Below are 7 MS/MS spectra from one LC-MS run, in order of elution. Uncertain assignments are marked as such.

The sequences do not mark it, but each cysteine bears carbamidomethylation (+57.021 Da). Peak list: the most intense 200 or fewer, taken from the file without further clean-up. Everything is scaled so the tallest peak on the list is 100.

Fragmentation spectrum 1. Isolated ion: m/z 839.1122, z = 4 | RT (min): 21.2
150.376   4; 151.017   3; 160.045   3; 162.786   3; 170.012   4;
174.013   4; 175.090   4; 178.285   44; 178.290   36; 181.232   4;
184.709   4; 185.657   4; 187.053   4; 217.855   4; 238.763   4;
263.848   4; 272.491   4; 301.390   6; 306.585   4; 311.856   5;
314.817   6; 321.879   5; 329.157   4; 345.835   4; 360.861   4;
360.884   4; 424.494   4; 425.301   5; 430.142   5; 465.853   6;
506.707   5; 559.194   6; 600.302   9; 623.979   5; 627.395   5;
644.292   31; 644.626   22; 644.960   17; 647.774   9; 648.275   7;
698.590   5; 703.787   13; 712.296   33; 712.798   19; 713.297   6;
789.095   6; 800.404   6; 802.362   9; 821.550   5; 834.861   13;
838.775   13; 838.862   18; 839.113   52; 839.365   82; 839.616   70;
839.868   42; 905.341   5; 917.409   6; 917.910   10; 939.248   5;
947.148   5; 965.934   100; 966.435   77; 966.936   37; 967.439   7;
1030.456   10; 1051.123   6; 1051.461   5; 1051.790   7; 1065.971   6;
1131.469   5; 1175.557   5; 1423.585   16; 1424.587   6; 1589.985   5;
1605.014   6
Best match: MAEENKW[Trp->Kynurenin]TDNAEPTEDSSDYHVTTSQHAR
Probability correct: 35%
Fragment matches: {"800.404": "y7", "600.302": "y10++ +YHV", "802.362": "y14++", "917.409": "y16++ +TE", "965.934": "y17++ +P", "644.292": "y17+++", "1030.456": "y18++ +E", "1065.971": "y19++ +A", "1051.123": "y27+++", "647.774": "b11++", "1423.585": "b12 +E", "712.296": "b12++", "703.787": "b12-NH3++", "175.090": "a2", "834.861": "precursor-NH3++++", "839.113": "precursor++++", "644.626": "y17+++ isotope", "644.960": "y17+++ 2nd isotope", "648.275": "b11++ isotope", "712.798": "b12++ isotope", "713.297": "b12++ 2nd isotope", "839.365": "precursor++++ isotope", "839.616": "precursor++++ 2nd isotope", "839.868": "precursor++++ 3rd isotope", "917.910": "y16++ isotope", "966.435": "y17++ isotope", "966.936": "y17++ 2nd isotope", "967.439": "y17++ 3rd isotope", "1051.461": "y27+++ isotope", "1051.790": "y27+++ 2nd isotope", "1424.587": "b12 isotope"}

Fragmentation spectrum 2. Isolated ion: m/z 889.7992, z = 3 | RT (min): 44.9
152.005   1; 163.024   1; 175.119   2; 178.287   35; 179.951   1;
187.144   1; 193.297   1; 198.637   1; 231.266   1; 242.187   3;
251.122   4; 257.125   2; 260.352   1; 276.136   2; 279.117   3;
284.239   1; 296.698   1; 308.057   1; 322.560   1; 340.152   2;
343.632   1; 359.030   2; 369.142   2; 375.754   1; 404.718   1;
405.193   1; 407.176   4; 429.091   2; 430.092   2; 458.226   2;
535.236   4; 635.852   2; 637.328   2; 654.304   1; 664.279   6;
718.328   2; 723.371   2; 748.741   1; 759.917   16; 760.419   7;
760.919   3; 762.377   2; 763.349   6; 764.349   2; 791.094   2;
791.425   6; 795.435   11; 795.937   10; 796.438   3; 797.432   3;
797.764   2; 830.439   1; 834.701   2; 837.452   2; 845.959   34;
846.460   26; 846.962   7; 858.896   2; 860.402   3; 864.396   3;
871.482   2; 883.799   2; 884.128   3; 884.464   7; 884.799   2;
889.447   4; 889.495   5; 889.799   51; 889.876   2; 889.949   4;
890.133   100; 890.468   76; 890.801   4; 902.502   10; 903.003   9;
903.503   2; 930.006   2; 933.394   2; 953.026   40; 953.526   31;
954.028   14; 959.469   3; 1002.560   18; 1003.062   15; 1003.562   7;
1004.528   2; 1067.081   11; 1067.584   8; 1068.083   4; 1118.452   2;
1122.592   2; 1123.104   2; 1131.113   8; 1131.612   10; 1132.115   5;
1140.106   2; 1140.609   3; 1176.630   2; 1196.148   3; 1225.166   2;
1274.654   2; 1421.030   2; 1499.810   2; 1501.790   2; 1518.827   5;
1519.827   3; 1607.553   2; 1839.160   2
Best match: not identified

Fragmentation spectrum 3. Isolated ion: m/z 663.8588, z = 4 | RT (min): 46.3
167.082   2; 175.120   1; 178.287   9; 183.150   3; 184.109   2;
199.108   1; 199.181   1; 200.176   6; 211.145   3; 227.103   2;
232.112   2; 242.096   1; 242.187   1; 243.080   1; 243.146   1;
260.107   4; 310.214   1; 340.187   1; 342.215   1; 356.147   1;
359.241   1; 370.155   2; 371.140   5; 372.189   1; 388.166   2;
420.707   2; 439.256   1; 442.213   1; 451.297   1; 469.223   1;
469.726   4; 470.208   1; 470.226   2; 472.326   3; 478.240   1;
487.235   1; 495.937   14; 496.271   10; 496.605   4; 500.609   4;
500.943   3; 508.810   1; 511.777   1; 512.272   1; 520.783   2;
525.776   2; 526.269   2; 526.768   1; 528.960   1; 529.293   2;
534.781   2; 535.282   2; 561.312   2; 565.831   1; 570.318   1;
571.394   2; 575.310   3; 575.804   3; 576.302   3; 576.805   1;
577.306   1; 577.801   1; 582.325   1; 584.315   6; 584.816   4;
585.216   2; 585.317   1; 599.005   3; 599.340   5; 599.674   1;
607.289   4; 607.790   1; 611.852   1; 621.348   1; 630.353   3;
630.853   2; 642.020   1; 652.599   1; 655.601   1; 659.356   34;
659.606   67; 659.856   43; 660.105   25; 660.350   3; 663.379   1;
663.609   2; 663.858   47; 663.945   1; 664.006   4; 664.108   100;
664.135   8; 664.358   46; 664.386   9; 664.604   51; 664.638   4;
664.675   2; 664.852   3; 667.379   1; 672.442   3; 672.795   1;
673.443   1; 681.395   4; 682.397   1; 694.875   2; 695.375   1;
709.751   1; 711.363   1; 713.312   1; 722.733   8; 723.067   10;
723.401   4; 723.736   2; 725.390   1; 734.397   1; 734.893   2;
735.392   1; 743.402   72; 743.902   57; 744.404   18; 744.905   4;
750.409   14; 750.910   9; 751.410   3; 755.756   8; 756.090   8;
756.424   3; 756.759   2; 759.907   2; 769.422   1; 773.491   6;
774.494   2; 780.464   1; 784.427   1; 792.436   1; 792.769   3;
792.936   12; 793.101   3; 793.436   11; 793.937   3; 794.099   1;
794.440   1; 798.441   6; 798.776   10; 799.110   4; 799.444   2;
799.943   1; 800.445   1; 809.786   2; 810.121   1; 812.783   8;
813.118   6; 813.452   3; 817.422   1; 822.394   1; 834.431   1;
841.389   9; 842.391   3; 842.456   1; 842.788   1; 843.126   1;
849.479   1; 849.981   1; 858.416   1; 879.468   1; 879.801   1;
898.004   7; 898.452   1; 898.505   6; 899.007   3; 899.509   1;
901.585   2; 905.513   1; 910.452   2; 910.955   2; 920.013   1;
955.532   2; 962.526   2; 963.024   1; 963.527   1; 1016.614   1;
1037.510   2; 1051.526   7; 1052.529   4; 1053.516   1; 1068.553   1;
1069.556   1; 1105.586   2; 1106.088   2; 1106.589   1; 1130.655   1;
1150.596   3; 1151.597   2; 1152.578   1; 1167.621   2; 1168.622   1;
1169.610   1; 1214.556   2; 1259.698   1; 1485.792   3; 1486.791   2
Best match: no reliable match

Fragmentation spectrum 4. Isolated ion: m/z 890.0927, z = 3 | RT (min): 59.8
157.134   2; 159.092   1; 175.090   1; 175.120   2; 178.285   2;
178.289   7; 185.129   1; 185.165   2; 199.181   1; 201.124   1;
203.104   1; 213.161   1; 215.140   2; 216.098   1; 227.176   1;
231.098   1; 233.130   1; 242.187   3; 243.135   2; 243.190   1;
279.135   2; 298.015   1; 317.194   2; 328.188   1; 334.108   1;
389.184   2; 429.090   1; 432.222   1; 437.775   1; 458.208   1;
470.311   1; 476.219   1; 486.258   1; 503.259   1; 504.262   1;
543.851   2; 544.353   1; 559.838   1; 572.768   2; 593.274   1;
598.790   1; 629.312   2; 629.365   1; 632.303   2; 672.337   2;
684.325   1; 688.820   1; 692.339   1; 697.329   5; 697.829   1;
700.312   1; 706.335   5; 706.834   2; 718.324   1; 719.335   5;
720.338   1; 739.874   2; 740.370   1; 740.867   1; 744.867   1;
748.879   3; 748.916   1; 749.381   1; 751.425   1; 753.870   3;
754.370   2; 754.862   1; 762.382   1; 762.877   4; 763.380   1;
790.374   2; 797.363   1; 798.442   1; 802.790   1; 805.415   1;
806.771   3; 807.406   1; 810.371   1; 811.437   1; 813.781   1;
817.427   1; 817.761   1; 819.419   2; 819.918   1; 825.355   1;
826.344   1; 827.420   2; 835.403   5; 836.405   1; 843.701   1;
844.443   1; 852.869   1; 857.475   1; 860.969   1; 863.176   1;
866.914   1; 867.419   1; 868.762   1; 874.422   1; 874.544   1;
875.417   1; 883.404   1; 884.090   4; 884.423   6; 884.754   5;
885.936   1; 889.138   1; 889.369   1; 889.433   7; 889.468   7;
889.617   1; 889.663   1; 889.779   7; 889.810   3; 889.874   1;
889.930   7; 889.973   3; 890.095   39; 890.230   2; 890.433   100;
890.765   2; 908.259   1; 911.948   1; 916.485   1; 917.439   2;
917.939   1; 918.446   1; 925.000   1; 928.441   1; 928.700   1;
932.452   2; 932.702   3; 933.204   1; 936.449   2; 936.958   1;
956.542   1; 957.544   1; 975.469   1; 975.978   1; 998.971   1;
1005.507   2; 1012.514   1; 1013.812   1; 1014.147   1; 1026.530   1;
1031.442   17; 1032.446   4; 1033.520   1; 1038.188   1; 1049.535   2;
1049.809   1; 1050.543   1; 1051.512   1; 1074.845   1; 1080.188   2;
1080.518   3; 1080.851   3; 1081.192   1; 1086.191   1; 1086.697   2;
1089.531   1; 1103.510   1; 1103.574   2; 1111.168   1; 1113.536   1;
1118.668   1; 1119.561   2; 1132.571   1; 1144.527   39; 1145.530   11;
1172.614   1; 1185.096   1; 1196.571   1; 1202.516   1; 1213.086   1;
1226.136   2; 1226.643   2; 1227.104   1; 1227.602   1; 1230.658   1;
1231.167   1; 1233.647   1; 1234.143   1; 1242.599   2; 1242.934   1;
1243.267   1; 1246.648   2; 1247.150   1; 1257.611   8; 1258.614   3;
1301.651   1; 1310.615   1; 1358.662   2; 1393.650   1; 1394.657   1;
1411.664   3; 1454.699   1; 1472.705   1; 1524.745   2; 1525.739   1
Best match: IEKDWYTLM[Oxidation]NTIIN[Ammonia-loss]GSASEADAAR
Probability correct: 70%
Fragment matches: {"175.120": "y1 +R", "317.194": "y3 +AA", "432.222": "y4 +D", "503.259": "y5 +A", "632.303": "y6 +E", "719.335": "y7 +S", "790.374": "y8 +A", "1031.442": "y11 +N[Ammonia-loss]GS", "1144.527": "y12 +I", "572.768": "y12++", "1257.611": "y13 +I", "629.312": "y13++", "1358.662": "y14 +T", "1472.705": "y15 +N", "810.371": "y16++ +M[Oxidation]", "866.914": "y17++ +L", "917.439": "y18++ +T", "998.971": "y19++ +Y", "243.135": "b2 +IE", "486.258": "b4 +KD", "672.337": "b5 +W", "835.403": "b6 +Y", "936.449": "b7 +T", "1049.535": "b8 +L", "1196.571": "b9 +M[Oxidation]", "598.790": "b9++", "1310.615": "b10 +N", "1411.664": "b11 +T", "706.335": "b11++", "1524.745": "b12 +I", "762.877": "b12++", "819.419": "b13++ +I", "975.469": "b17++", "1454.699": "y15-H2O", "1132.571": "b9-CH4SO", "1393.650": "b11-H2O", "697.329": "b11-H2O++", "753.870": "b12-H2O++", "215.140": "a2", "807.406": "a6", "868.762": "precursor-CH4SO+++", "884.090": "precursor-H2O+++", "890.095": "precursor+++", "199.181": "int II-CO", "216.098": "int NT", "227.176": "int II", "476.219": "int TLM[Oxidation]N", "593.274": "int KDWY", "159.092": "imm(W)", "504.262": "y5 isotope", "697.829": "b11-H2O++ isotope", "706.834": "b11++ isotope", "720.338": "y7 isotope", "754.370": "b12-H2O++ isotope", "763.380": "b12++ isotope", "819.918": "b13++ isotope", "836.405": "b6 isotope", "867.419": "y17++ isotope", "884.423": "precursor-H2O+++ isotope", "884.754": "precursor-H2O+++ 2nd isotope", "890.433": "precursor+++ isotope", "890.765": "precursor+++ 2nd isotope", "917.939": "y18++ isotope", "918.446": "y18++ 2nd isotope", "975.978": "b17++ isotope", "1032.446": "y11 isotope", "1050.543": "b8 isotope", "1145.530": "y12 isotope", "1258.614": "y13 isotope", "1394.657": "b11-H2O isotope", "1525.739": "b12 isotope"}

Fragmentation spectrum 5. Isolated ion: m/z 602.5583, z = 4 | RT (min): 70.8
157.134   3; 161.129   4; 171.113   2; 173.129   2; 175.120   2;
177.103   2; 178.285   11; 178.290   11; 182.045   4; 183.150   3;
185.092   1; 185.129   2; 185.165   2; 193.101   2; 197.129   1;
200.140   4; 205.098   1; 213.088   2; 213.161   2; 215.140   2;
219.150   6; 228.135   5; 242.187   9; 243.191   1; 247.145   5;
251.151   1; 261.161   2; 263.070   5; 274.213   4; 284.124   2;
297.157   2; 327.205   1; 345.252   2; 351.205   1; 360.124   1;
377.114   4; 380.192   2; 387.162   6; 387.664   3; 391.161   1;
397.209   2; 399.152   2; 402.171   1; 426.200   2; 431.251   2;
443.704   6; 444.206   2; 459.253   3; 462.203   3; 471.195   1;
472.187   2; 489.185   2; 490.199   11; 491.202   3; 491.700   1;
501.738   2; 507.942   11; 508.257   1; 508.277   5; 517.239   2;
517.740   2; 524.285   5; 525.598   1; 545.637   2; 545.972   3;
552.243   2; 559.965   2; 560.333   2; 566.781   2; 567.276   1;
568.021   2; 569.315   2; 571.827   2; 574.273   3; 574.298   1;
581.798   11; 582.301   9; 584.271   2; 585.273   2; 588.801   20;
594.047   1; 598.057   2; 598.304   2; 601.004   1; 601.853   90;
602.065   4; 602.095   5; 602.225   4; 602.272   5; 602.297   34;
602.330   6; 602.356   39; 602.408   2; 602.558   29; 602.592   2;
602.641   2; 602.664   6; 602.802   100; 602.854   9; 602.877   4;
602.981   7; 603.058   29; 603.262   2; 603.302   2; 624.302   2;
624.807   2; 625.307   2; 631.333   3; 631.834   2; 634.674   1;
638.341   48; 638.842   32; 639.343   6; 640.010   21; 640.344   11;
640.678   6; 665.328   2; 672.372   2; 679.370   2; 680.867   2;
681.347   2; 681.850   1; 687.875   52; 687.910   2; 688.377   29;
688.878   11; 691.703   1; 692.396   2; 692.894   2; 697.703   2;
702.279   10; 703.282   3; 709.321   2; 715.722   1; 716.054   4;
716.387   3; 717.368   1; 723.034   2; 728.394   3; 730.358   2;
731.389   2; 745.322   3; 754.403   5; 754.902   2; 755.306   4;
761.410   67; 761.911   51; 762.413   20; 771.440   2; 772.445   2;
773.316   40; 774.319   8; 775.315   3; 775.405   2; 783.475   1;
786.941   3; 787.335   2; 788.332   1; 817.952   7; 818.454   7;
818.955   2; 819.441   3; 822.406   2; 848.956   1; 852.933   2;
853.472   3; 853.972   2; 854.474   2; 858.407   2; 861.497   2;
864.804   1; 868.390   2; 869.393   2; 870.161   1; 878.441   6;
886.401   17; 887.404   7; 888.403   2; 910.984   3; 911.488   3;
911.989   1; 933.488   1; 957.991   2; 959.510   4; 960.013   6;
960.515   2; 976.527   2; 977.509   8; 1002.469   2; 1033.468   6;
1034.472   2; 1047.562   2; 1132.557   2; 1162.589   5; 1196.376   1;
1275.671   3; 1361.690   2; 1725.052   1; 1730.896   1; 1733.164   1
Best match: unidentified

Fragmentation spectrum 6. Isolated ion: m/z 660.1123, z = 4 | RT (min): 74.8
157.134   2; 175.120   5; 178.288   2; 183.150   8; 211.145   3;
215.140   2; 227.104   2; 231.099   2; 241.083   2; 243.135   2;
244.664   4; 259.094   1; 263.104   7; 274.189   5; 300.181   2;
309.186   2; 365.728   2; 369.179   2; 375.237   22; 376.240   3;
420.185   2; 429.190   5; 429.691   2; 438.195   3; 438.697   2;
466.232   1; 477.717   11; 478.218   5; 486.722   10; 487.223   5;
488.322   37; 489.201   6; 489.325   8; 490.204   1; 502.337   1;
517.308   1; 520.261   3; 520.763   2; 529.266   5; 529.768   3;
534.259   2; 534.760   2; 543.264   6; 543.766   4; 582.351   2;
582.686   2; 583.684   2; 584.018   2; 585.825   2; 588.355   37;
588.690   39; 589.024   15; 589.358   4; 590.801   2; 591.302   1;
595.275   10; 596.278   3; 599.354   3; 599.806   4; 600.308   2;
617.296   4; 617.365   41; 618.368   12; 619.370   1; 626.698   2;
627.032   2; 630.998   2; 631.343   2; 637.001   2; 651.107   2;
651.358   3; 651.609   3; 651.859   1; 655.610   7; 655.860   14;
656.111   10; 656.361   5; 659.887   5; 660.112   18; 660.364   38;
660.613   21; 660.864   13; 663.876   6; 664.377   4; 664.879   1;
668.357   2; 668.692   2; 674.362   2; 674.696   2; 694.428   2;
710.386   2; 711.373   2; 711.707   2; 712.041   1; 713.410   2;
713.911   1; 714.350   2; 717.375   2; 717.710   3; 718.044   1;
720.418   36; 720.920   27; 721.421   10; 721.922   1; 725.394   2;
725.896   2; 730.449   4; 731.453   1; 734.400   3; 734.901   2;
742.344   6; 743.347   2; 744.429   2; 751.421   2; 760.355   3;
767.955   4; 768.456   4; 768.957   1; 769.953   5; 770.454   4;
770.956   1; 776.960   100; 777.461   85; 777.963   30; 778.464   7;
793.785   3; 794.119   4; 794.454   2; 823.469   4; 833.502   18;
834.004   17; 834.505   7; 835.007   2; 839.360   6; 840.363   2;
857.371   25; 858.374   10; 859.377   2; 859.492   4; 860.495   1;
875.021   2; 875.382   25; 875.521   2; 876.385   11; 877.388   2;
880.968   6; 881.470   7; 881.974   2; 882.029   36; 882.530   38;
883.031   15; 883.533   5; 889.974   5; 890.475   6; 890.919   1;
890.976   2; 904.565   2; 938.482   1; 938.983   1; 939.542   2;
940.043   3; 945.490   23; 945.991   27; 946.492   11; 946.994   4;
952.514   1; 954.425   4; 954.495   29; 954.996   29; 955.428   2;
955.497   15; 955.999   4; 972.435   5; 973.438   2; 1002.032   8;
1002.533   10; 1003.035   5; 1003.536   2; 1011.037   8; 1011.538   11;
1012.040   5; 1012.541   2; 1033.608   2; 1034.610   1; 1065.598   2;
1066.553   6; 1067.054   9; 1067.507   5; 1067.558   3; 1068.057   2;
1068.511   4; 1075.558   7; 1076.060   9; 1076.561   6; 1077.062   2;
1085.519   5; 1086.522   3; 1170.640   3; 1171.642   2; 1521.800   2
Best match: unknown

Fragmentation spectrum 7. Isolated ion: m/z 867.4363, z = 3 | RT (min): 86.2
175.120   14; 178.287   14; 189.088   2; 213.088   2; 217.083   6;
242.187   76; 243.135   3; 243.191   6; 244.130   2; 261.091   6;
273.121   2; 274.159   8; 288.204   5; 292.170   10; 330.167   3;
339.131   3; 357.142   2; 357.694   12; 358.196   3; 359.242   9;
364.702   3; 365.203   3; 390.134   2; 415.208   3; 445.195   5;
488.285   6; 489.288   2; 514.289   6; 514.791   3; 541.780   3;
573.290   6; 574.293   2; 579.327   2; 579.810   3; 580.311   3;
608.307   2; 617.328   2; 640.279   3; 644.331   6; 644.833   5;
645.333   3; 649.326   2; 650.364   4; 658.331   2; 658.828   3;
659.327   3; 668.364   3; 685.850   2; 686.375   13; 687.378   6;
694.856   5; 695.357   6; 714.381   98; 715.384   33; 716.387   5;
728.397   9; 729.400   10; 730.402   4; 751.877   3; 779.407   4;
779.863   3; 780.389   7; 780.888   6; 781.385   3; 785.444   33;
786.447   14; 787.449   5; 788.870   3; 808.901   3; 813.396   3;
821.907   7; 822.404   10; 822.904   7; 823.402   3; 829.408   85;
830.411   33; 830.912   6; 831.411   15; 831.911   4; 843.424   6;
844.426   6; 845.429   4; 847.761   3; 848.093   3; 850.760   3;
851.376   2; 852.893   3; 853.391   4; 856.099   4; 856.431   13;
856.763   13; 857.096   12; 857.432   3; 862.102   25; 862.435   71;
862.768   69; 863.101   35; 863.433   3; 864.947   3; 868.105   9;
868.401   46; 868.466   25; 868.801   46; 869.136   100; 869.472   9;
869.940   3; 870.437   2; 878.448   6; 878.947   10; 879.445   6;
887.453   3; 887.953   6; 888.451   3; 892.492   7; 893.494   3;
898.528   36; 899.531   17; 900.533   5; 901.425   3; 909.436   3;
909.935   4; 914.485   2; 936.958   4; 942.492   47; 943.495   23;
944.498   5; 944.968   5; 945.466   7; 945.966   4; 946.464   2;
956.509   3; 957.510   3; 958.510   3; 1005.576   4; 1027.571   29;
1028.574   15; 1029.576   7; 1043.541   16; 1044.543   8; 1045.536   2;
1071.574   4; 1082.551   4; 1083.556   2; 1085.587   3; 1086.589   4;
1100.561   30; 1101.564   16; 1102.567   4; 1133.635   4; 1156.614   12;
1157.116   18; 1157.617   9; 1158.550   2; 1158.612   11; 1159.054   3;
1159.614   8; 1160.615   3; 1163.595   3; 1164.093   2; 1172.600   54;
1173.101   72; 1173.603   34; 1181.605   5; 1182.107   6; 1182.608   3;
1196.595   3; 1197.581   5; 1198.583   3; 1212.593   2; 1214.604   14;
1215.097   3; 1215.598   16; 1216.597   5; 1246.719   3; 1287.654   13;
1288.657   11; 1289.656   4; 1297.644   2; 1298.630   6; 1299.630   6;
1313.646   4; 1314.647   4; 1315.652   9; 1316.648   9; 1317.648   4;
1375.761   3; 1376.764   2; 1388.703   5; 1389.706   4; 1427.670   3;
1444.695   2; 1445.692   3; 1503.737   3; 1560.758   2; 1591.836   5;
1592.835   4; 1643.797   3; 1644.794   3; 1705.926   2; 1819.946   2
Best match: unknown

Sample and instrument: Origin (species): Escherichia coli. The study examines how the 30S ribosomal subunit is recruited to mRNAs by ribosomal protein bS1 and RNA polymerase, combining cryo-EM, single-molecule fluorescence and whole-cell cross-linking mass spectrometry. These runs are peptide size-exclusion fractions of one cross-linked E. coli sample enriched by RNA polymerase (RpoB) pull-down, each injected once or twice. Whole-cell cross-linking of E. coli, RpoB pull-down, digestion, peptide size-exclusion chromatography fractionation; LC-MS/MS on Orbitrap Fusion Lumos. Recorded for this sample: fraction: peptide SEC fraction 7. Digest: trypsin. Recorded with HCD fragmentation (instrument: Orbitrap Fusion Lumos).